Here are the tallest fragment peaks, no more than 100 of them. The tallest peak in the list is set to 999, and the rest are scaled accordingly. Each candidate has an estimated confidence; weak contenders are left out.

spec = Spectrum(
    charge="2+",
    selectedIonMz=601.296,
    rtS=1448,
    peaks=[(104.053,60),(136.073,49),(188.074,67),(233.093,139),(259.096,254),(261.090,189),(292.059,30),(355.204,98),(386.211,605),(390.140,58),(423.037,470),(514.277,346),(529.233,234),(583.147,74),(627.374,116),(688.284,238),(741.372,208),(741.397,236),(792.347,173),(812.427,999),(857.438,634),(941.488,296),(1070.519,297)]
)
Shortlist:
1. MEEANIQPNR | 0.99
Molecular formula: C48H80N16O18S | Calculated mass: 1200.5557 Da | Intensity explained: 59% | Protein match: Leucine-rich PPR motif-containing protein, mitochondrial (LRPPRC, P42704) | Residues: 188-197 | Taxon: Homo sapiens | Order not fixed by the main ion series: N5-I6, P8-R10
What each peak is: 386.21 y3+, 514.28 y4+, 741.40 y6+, 812.43 y7+, 941.49 y8+, 1070.52 y9+, 261.09 b2+, 390.14 b3+, 688.28 b6+, 233.09 a2+, 104.05 imm(M)

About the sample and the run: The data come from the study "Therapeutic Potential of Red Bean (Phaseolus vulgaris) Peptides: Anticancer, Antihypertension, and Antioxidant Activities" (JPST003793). The specimen is from Homo sapiens. Recorded for this sample: strain: Caco-2 (colon adenocarcinoma); material: cells; treatment: untreated; time: 24 h; medium: DMEM with 10% fetal bovine serum; method: nanoLC-Q-TOF shotgun proteomics. Peptides were produced with trypsin as the protease.